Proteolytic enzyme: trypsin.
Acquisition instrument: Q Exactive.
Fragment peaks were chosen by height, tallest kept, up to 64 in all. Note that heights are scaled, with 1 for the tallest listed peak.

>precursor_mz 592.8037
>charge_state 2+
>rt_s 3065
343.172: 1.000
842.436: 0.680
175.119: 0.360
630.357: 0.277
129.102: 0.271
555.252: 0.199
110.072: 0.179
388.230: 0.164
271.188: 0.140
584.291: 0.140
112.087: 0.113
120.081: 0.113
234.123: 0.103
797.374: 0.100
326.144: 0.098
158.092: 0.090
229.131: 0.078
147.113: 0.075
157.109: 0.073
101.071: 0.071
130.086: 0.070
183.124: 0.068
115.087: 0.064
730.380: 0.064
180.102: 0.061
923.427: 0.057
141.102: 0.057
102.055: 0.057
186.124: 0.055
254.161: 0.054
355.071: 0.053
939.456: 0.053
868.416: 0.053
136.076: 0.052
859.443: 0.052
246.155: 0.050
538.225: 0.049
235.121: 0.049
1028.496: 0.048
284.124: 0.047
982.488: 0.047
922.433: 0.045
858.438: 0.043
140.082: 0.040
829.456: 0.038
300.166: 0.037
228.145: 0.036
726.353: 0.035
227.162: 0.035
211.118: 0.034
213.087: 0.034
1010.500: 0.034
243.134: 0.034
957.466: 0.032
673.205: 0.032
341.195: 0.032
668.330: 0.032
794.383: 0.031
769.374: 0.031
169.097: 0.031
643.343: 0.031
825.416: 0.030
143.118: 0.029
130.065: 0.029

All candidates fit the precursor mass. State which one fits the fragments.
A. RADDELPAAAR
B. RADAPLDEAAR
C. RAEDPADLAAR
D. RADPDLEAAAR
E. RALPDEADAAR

Answer: D (RADPDLEAAAR).

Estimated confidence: 99%
Ions assigned: imm. E (102.055), imm. R-NH3 (112.087), y1-H2O (157.109), y1-NH3 (158.092), y1 (175.119), b2-NH3 (211.118), int DP (213.087), b2 (228.145), y2-NH3 (229.131), int LE (243.134), y2 (246.155), int ADP (284.124), y3-NH3 (300.166), b3-NH3 (326.144), b3 (343.172), y4 (388.230), b5-NH3 (538.225), b5 (555.252), p-NH3^2 (584.291), y6 (630.357), b6 (668.330), b7 (797.374), y8-NH3 (825.416), y8 (842.436), b8 (868.416), b9-NH3 (922.433), b9 (939.456), y9 (957.466), a10 (982.488), b10 (1010.500), y10 (1028.496)